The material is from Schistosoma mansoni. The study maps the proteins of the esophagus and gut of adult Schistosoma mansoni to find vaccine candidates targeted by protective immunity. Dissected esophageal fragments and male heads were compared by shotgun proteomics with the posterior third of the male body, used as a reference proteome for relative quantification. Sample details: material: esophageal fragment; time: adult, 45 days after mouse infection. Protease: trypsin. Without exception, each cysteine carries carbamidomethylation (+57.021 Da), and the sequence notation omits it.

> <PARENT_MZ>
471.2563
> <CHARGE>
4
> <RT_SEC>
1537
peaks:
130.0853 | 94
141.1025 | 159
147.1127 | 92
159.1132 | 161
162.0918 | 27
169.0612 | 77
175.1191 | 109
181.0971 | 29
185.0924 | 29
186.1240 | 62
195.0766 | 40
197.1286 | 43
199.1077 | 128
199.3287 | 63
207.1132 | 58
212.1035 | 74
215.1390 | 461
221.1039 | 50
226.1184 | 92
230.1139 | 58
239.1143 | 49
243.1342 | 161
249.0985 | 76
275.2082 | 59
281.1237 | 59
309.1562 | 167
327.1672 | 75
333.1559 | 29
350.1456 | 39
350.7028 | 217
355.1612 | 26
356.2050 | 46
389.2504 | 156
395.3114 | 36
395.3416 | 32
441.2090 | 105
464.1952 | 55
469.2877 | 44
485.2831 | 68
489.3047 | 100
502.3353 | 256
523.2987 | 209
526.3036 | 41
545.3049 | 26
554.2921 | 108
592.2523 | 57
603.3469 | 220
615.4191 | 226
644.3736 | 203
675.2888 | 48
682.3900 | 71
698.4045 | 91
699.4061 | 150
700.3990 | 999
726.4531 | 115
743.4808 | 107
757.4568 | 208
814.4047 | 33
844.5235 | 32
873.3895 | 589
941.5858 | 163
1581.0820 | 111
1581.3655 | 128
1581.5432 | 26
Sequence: EGSVQHTPTTTQLINKK
Match confidence: 0.90
Runners-up: none
Modifications: none
Precursor error: +0.3 ppm
Intensity explained: 17%
Bonds covered: 7 of 16
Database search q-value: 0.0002
Measured neutral mass: 1880.996 Da
Order not shown by the fragments: E1-T10
Assigned peaks: 130.0853 is y(1)-NH3, 147.1127 is y(1), 169.0612 is b(2)-H2O, 275.2082 is y(2), 355.1612 is b(4)-H2O, 389.2504 is y(3), 502.3353 is y(4), 615.4191 is y(5), 682.3900 is y(12)-H2O(2+), 726.4531 is y(6)-NH3, 743.4808 is y(6), 844.5235 is y(7)